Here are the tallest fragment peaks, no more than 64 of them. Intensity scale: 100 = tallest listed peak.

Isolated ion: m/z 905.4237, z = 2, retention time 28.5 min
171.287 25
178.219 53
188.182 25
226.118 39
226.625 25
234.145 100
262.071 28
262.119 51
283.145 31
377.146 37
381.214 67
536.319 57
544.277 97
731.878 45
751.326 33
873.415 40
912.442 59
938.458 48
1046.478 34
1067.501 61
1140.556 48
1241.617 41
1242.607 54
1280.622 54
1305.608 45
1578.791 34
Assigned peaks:
* 234.145 = y2
* 381.214 = y3
* 544.277 = y4
* 1305.608 = y11
* 262.119 = b2
* 377.146 = b3
* 912.442 = y8-CH4SO
* 1140.556 = y10-CH4SO
* 1046.478 = b9-CH4SO
ID: FNDKTEVEM[+15.9949]GVYFSK
Confidence: fairly confident, 90%
Formula: C81H120N18O27S
Matched intensity: 44%
Backbone bonds with an ion: 6 of 14
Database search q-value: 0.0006
Neutral mass: 1808.833 Da
Residues the ladder does not order: F1-N2, T5-V11, S14-K15

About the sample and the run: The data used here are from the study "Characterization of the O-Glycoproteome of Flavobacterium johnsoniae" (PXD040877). This sample is of Flavobacterium johnsoniae UW101 origin. Experimental condition: strain: UW101; extract: SDS-PAGE gel bands, trypsin digest. Digestion was done with trypsin. Acquired on Orbitrap Fusion Lumos.